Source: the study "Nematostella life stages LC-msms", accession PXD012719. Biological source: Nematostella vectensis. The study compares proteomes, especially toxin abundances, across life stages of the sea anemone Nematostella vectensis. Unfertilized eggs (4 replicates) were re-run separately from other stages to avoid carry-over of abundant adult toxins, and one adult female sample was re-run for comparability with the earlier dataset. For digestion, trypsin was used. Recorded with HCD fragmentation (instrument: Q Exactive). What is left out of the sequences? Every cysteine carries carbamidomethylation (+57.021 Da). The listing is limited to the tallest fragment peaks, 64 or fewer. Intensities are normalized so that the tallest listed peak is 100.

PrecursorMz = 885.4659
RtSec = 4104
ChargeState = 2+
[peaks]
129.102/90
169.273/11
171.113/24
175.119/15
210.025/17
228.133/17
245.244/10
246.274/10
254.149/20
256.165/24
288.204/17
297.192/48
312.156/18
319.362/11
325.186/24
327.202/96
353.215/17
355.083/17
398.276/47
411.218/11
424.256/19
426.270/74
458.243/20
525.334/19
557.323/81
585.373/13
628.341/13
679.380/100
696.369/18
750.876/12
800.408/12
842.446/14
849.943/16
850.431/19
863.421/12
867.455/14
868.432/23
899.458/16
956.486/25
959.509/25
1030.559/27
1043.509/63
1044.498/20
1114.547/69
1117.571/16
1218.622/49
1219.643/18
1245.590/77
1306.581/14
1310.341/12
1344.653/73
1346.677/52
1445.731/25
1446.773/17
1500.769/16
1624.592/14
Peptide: VAVGVVMASGGYPGSYKK (confident, 99%)
Elemental formula: C80H128N20O23S; Calculated monoisotopic mass: 1768.9182 Da; Intensity explained: 53%; Backbone bonds with an ion: 11 of 17; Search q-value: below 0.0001; Protein: Trifunctional purine biosynthetic protein adenosine-3 (NEMVEDRAFT_v1g114087, A7SD96); Protein positions: 335-352; Organism: Nematostella vectensis; Order not shown by the fragments: V1-A2, P13-K18
Assigned peaks:
129.102 y1-H2O+
171.113 b2+
228.133 int AVG
256.165 int VGV
327.202 b4+
398.276 a5+
426.270 b5+
525.334 b6+
679.380 y6+
750.876 y15++
800.408 y16++
842.446 y7+
899.458 y8+
956.486 y9+
1043.509 y10+
1114.547 y11+
1245.590 y12+
1344.653 y13+
1500.769 y15+